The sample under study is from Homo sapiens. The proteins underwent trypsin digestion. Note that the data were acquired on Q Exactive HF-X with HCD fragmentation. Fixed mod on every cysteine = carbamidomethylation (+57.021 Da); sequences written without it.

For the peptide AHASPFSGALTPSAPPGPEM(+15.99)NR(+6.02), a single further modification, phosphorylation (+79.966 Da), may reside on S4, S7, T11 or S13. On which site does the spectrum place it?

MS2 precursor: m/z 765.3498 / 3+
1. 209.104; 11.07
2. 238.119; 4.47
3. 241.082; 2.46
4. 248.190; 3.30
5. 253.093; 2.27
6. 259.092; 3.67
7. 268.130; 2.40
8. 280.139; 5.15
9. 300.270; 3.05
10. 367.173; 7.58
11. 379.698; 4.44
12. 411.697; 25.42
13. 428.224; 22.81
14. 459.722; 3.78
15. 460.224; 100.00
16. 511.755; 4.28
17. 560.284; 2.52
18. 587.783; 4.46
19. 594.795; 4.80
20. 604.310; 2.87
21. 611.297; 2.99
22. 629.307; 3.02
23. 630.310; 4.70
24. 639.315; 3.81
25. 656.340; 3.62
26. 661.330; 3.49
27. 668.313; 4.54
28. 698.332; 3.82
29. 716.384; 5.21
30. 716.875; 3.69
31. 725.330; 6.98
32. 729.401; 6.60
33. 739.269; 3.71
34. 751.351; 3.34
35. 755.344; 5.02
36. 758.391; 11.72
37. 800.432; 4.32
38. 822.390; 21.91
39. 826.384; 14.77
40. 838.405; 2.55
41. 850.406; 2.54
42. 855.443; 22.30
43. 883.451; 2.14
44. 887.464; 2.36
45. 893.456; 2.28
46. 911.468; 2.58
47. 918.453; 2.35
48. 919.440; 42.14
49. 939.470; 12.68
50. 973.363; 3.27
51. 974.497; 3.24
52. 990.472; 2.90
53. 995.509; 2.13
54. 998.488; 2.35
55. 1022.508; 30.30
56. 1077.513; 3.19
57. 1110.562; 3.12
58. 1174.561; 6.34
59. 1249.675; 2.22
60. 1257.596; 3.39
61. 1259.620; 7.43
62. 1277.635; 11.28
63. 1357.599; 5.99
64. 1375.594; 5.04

T11 is the site: AHASPFSGALT(+79.97)PSAPPGPEM(+15.99)NR(+6.02). y11^2 at 587.783, y10 at 1077.513 and y11 at 1174.561: consistent with T11, not with S13. When tested against b8 at 755.344, b9 at 826.384 and b10 at 939.470, the placement at T11 holds and the placement at S7 does not. b4 at 367.173, b9 at 826.384 and b10 at 939.470 can be matched with the modification on T11, but not with it on S4.

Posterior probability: 0.99
Interpreted peaks: 668.313 y5, 725.330 y6, 822.390 y7, 411.697 y7^2, 919.440 y8, 460.224 y8^2, 990.472 y9, 1077.513 y10, 1174.561 y11, 587.783 y11^2, 209.104 b2, 280.139 b3, 367.173 b4, 611.297 b6, 698.332 b7, 755.344 b8, 826.384 b9, 939.470 b10, 1375.594 b14, 604.310 y5-CH4SO, 758.391 y7-CH4SO, 379.698 y7-CH4SO^2, 855.443 y8-CH4SO, 428.224 y8-CH4SO^2, 1110.562 y11-CH4SO, 1257.596 y12-H3PO4, 629.307 y12-H3PO4^2, 1022.508 b11-H3PO4, 511.755 b11-H3PO4^2, 560.284 b12-H3PO4^2, 1277.635 b14-H3PO4, 1357.599 b14-H2O, 639.315 b14-H3PO4^2, 911.468 a10